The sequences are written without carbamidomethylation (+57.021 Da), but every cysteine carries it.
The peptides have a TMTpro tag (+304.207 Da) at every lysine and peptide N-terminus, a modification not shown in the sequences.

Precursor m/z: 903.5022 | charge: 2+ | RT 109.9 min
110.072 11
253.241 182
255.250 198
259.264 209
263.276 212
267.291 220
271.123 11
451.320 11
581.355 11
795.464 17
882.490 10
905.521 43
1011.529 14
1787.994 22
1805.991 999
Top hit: LYTEAEALCK (prob. 0.90)
Chemical formula: C68[13C]14H134N14[15N]4O24S
Monoisotopic mass: 1804.9890 Da
Mass error: +0.5 ppm
Cleavages seen: 4 of 9
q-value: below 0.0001
Observed mass: 1804.990 Da
Explained peaks:
ion	m/z
y1+	451.320
b2+	581.355
y4+	795.464
b5+	882.490
b6+	1011.529
parent+	1805.991

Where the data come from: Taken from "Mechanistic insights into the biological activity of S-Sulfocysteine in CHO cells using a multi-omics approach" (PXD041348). Species: Cricetulus griseus. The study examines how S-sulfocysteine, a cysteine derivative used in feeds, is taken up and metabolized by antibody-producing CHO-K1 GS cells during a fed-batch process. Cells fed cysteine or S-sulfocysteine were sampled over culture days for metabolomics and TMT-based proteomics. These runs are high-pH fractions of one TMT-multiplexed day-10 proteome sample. Protease for the digest: trypsin. Spectra from timsTOF Pro.